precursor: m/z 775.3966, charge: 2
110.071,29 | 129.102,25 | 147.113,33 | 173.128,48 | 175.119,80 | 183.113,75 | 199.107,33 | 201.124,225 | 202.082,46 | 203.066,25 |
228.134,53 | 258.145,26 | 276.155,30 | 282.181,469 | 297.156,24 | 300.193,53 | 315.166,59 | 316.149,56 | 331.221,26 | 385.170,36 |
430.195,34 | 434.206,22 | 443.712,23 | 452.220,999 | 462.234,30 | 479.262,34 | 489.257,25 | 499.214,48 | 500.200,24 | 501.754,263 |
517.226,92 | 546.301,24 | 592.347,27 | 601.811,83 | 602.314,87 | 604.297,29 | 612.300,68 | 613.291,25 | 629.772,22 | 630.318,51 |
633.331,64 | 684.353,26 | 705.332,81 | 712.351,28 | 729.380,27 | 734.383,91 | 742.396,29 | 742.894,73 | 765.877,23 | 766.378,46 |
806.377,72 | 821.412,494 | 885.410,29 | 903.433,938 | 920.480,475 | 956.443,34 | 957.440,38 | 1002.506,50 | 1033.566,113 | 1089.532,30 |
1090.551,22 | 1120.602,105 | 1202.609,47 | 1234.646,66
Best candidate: SDINSLVSTSNSVAR
Reliability: 99%
PTMs: none; Precursor error: +2.8 ppm; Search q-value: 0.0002; Source protein: Uncharacterized protein (WBGene00274914, A0A2A6CX53); Protein positions: 53-67; Taxon: Pristionchus pacificus; Residues the ladder does not order: S1-D2, N11-A14
Peak labels: y1 (175.119); y5 (546.301); y6 (633.331); y7 (734.383); y8 (821.412); y9 (920.480); y10 (1033.566); y11 (1120.602); y12 (1234.646); b2 (203.066); b3 (316.149); b4 (430.195); b5 (517.226); b6 (630.318); b7 (729.380); b5-18 (499.214); b5-17 (500.200); b6-18 (612.300); b6-17 (613.291); b7-17 (712.351); a6 (602.314); int SVA (258.145); int SLV-18 (282.181); int INS-18 (297.156); int SLV (300.193); int INS (315.166)

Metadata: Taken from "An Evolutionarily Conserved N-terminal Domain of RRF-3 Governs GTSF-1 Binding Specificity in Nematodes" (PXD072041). Organisms in this study: Caenorhabditis briggsae and Pristionchus pacificus. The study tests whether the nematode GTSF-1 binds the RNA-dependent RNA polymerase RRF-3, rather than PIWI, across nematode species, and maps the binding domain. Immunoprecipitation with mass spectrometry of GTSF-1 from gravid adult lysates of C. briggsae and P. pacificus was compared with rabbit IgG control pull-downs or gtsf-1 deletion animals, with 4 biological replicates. Digested with trypsin. The instrument was Q Exactive Plus, and the fragmentation method was HCD.